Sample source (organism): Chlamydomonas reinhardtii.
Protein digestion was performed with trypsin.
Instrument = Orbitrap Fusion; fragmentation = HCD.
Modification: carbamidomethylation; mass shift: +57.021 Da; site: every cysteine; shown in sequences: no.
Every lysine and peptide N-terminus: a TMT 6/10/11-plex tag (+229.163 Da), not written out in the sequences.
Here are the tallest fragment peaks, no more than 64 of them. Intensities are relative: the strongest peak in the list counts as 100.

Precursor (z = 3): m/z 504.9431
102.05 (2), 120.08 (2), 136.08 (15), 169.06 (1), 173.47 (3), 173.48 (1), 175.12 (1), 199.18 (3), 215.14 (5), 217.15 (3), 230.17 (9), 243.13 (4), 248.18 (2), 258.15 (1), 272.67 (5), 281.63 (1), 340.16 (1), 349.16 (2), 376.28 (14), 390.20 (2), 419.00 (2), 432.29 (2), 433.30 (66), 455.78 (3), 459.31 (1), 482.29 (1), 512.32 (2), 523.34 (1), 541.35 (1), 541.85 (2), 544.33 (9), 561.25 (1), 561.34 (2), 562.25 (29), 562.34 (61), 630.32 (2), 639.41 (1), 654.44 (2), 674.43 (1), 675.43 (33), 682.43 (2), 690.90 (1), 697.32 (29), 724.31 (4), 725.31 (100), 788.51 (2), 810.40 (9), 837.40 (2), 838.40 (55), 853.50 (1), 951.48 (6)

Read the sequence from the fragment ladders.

With m/z 504.9431 and charge 3+, the precursor has a neutral mass of 1511.807 Da.

y ions, from the C-terminus, starting at water plus a proton (19.018):
y1 376.28: +357.26 = K(+229.16)
y2 433.30: +57.02 = G
y3 562.34: +129.04 = E
y4 675.43: +113.09 = L/I
y5 788.51: +113.08 = L/I
Gap between the last y ion and the whole peptide (MH+): 724.30 = a gap (residues unknown)

Start at 1.007 (a proton) and follow the b series from the N-terminus:
b1 390.20: +389.19 = C(+57.02) with the terminal +229.16
b3 562.25: +172.05 = a gap that may be D + G (this step gives no order)
b4 725.31: +163.06 = Y
b5 838.40: +113.09 = L/I
b6 951.48: +113.08 = L/I
MH+ less water exceeds the last b ion by 543.32, corresponding to a gap that may be K(+229.16) + W (this step gives no order)

What the steps support is C[gap 172.05]YLLEGK; they leave the rest open. Leu and Ile weigh the same, so both are written L.

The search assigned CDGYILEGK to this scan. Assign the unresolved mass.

172.05 = DG (calculated 172.048)
Total: 1511.806 Da calculated, 1511.807 Da from the precursor.

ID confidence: very high
Peak identities: 376.28 = y1, 433.30 = y2, 217.15 = y2++, 562.34 = y3, 675.43 = y4, 788.51 = y5, 390.20 = b1, 562.25 = b3, 725.31 = b4, 838.40 = b5, 951.48 = b6, 544.33 = y3-H2O, 272.67 = y3-H2O++, 697.32 = a4, 810.40 = a5, 215.14 = int. LE-CO, 243.13 = int. LE, 102.05 = Imm-E, 136.08 = Imm-Y, 230.17 = cleaved tag